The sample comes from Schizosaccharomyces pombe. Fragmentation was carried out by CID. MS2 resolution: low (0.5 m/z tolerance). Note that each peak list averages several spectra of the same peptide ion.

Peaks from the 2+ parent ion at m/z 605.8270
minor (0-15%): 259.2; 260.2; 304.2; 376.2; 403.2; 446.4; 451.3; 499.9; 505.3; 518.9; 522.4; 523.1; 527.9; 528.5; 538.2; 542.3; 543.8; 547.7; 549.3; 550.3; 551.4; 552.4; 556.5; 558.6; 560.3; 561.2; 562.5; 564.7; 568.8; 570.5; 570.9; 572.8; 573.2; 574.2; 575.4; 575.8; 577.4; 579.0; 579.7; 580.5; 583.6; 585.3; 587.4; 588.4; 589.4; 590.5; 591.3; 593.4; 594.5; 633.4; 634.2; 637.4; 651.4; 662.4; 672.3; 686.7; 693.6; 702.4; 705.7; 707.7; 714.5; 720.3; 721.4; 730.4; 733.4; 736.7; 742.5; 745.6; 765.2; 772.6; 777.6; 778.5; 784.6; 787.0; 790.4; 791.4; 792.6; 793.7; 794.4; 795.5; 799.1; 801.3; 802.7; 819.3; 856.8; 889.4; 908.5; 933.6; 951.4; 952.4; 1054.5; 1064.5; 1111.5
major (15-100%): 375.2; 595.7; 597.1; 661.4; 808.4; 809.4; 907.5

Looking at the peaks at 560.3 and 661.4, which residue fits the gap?
The spacing comes out at 101.1. That corresponds to threonine (T), residue mass 101.0.

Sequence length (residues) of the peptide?
Length: 11 residues.

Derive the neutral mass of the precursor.
A neutral mass of 1209.639 Da follows from (m/z − 1.00728) × 2.

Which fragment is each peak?
260.2 = y2, 304.2 = b3, 375.2 = y3, 376.2 = y3 isotope, 403.2 = b4, 446.4 = y4, 527.9 = y9++, 542.3 = y5-H2O, 550.3 = b5, 551.4 = b5 isotope, 560.3 = y5, 561.2 = y5 isotope, 597.1 = p-H2O++, 633.4 = b6-H2O, 651.4 = b6, 661.4 = y6, 662.4 = y6 isotope, 790.4 = y7-H2O, 808.4 = y7, 809.4 = y7 isotope, 907.5 = y8, 908.5 = y8 isotope, 951.4 = b9, 952.4 = b9 isotope, 1054.5 = y9, 1064.5 = b10, 1111.5 = y10

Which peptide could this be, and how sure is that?
VGFVFTNADLK
Confidence: 99%

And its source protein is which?
Large ribosomal subunit protein uL10 (rpp0, O74864), residues 84 to 94.

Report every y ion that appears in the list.
y2, y3, y4, y5, y6, y7, y8, y9 and y10.